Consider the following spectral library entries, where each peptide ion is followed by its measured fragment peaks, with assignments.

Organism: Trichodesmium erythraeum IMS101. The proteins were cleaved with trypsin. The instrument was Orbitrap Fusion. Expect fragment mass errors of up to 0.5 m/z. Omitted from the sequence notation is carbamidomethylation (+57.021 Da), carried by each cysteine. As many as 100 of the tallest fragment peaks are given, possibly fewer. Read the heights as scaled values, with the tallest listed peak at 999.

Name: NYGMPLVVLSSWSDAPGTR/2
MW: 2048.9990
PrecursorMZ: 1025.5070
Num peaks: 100
175.1 93 y1+
183.2 116
204.1 166
211.1 210
228.2 81
233.1 91
250.1 190 a2+
253.2 101
261.1 100 b2-NH3+
278.1 913 b2+
279.1 93
310.2 338
314.2 112
315.1 241 y3-H2O+
316.1 97
318.1 146 b3-NH3+
332.2 159
335.1 999 b3+
336.1 97
341.2 88
381.2 95
403.2 96
409.2 175
412.1 112
413.2 185 y4-NH3+
414.2 136
430.3 439 y4+
431.2 105 y4+ 13C
447.2 209
449.2 73 b4-NH3+
456.1 77
466.1 94 b4+
486.2 72
501.2 778 y5+
502.2 146 y5+ 13C
522.3 74
528.2 81
538.4 76
550.3 79
556.2 81
563.2 73 b5+
576.2 143
606.2 92
616.3 70 y6+
640.4 99
668.4 211
703.3 182 y7+
704.3 76 y7+ 13C
723.3 148
729.4 84
787.4 77
788.4 78
798.4 80
815.4 214
837.4 197
858.5 119 y16++
886.5 275
887.4 186
889.4 149 y8+
890.3 74 y8+ 13C
901.3 82
952.3 93
971.5 138
972.6 86
976.4 246 y9+
977.4 95 y9+ 13C
993.4 103
999.6 212
1000.6 96
1008.5 71
1051.5 71
1063.5 397 y10+
1064.4 186 y10+ 13C
1070.5 107
1071.7 102
1098.6 107
1099.6 87
1115.5 79
1165.5 103
1176.5 655 y11+
1177.5 310 y11+ 13C
1208.6 92
1212.5 72
1213.6 395
1214.6 233
1275.6 535 y12+
1276.5 307 y12+ 13C
1277.7 95
1327.7 72
1374.7 252 y13+
1375.6 128 y13+ 13C
1488.6 72
1576.7 106
1584.8 818 y15+
1585.7 559 y15+ 13C
1586.3 85
1586.8 152
1603.8 85
1718.8 114
1719.8 146
Confidence in the match: confident, 99%

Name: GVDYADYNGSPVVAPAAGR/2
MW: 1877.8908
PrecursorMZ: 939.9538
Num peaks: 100
128.9 98
136.1 132 immonium Y
157.1 99 b2+ or y1-H2O+
233.1 248
234.1 65
251.1 248
254.1 93 b3-H2O+
260.1 68
261.2 182
272.1 219 b3+
279.1 163
280.1 80
296.1 75
298.2 147
343.2 97
350.2 189
351.1 87
369.2 64
398.3 71
407.2 207 a4+
411.2 92
415.2 68
431.1 70
435.2 119 b4+
438.2 105
454.2 156 y5-NH3+
455.3 63 y5-NH3+ 13C
465.1 102
467.1 63
471.2 914 y5+
472.3 391 y5+ 13C
473.3 132
478.2 107 a5+
485.1 70
486.2 63
525.3 122 y6-NH3+
528.1 81
530.3 141
532.2 87
542.2 729 y6+
543.3 288 y6+ 13C
546.3 72
552.2 98
556.0 64
575.2 97
586.2 71
607.3 69
610.1 92
611.2 78
612.1 72
627.2 82
633.3 67
641.3 212 y7+
642.1 64
644.3 75
681.2 85
684.3 100
688.9 67
698.1 137
710.4 75
716.4 66
729.8 75
739.4 81
749.3 84
776.2 67
784.3 73 b7+
785.2 105
835.3 64
837.5 999 y9+
838.4 652 y9+ 13C
839.4 219
844.5 65
847.5 84
852.3 103
903.4 185
904.3 64
912.9 125
924.5 147 y10+
965.7 70
981.5 395 y11+
982.3 162 y11+ 13C
982.6 235
983.6 78
1095.5 457 y12+
1096.0 67
1096.6 386
1097.5 128
1103.5 142
1232.4 75
1241.6 93 y13-NH3+
1242.6 76 y13-NH3+ 13C
1258.5 257 y13+
1259.5 254 y13+ 13C
1289.5 126
1290.5 136
1373.6 169 y14+
1374.6 186
1375.5 81
1444.4 65
1445.6 122
Confidence in the match: confident, 99%

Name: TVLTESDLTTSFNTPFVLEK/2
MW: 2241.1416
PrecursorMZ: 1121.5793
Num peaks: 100
129.2 76 y1-H2O+
130.2 75
147.1 79 y1+
173.1 399 a2+
183.2 84 b2-H2O+
187.1 70
197.1 96
201.1 436 b2+
203.1 91
215.1 99
216.1 79
231.1 112
245.1 145
258.1 120 y2-H2O+
284.2 79
296.2 136 b3-H2O+
312.1 83
314.2 224 b3+
315.2 75
316.1 68
318.1 115
326.1 175
332.1 82
344.2 325
345.2 116
369.1 77
389.2 284 y3+
395.2 77
397.2 223 b4-H2O+
399.2 140
400.2 114
413.2 132
415.1 242 b4+
417.2 112
427.2 115
429.2 88
433.2 119
450.2 83
456.1 68
457.2 104
466.3 68
483.2 105
488.2 154 y4+
510.3 79
514.3 83
517.2 74
518.3 98
526.3 149 b5-H2O+
527.2 83
528.2 210
529.2 164
544.3 89 b5+
546.3 172
558.2 139
568.2 67
582.3 68 y10-H2O++
586.2 116
587.3 101
605.2 76
611.2 134
613.2 74 b6-H2O+
615.3 73
629.2 170
633.3 75
635.3 83 y5+
641.3 68
710.3 75
712.3 67
714.4 132 y6-H2O+
728.3 89 b7-H2O+
732.4 999 y6+
733.4 365 y6+ 13C
734.3 162
746.3 93 b7+
748.3 86
760.4 85
815.4 86
825.4 68
833.5 162 y7+
834.4 101 y7+ 13C
841.4 95 b8-H2O+
859.3 70 b8+
881.3 81
913.4 68
947.4 143 y8+
997.7 78
1039.5 450
1040.0 386
1040.5 149
1094.5 117 y9+
1095.5 162
1142.8 68
1181.5 188 y10+
1182.5 130 y10+ 13C
1282.6 103 y11+
1283.6 137
1379.5 71
1383.7 140 y12+
1384.6 149 y12+ 13C
1385.7 74
Confidence in the match: confident, 99%